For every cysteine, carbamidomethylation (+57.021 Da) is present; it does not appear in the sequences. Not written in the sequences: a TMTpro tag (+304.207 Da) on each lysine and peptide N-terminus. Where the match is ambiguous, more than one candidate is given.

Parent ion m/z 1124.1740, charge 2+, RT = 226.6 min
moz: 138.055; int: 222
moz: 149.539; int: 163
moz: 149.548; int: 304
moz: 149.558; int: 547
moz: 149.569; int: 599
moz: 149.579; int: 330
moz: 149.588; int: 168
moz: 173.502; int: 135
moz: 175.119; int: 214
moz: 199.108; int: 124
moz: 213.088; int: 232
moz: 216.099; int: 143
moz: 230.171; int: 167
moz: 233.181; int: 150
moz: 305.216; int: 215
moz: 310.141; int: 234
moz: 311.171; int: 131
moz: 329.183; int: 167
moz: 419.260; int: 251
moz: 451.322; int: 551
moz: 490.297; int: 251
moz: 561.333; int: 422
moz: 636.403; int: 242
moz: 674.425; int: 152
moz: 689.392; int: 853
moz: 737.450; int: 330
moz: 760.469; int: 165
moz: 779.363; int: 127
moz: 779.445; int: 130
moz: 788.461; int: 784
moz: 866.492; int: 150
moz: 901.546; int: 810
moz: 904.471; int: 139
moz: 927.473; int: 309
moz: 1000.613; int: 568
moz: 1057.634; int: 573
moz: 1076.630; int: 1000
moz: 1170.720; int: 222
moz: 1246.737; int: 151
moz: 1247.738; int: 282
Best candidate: not identified

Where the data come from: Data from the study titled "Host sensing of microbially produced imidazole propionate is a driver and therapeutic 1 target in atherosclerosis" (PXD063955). Organism(s): Mus musculus. The proteins were cleaved with trypsin. Instrument: Orbitrap Fusion; fragmentation: HCD.